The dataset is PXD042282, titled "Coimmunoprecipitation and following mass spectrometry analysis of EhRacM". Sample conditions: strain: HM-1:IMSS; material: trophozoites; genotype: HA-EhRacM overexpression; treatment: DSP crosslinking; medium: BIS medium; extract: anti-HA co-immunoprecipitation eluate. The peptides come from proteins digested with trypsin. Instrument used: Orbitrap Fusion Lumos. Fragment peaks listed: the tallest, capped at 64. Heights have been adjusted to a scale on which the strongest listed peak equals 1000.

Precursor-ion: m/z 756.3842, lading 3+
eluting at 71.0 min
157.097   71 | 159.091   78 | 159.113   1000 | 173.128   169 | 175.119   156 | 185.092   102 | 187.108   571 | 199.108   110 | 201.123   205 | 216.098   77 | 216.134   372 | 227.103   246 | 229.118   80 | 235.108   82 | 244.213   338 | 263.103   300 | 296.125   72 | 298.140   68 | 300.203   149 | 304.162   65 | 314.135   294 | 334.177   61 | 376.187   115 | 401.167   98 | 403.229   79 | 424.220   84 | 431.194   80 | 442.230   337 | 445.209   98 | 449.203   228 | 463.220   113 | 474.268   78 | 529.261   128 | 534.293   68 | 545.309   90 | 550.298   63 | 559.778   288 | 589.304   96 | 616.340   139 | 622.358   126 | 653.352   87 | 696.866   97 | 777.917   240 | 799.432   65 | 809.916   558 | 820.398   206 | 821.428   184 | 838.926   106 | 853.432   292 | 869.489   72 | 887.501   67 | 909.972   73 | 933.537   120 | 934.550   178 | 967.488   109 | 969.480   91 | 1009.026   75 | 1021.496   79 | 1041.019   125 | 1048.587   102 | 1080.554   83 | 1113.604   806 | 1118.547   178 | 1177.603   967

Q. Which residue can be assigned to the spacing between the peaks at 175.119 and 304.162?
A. A residue mass of 129.043, that of glutamate (E), matches the observed gap of 129.043.

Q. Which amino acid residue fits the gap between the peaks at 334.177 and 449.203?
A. That is a gap of 115.026, so it matches aspartate (D) (residue mass 115.027).

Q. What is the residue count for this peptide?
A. Number of residues: 21.

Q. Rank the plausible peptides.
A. SVFDLSPESKPFLGM[Oxidation]AAAVER (secure, 99%)

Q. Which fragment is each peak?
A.
y1 175.119
y2 304.162
y3 403.229
y4 474.268
y5 545.309
y6 616.340
y8 820.398
y10 1080.554
y11 1177.603
y11++ 589.304
y12++ 653.352
y13++ 696.866
y15++ 809.916
y16++ 853.432
y17++ 909.972
y18++ 967.488
y19++ 1041.019
b2 187.108
b3 334.177
b4 449.203
y9-CH4SO 869.489
y11-CH4SO 1113.604
y15-CH4SO++ 777.917
y16-CH4SO++ 821.428
y19-CH4SO++ 1009.026
b4-H2O 431.194
a2 159.113
internal SP-CO 157.097
internal LS-CO 173.128
internal SP 185.092
internal PE-CO 199.108
internal LS 201.123
internal SK 216.134
internal PE 227.103
internal DL 229.118
internal FD-CO 235.108
internal FD 263.103
internal SPE-H2O 296.125
internal SPE 314.135
internal FDL 376.187
internal SPES 401.167
internal PESK 442.230
internal FDLS 463.220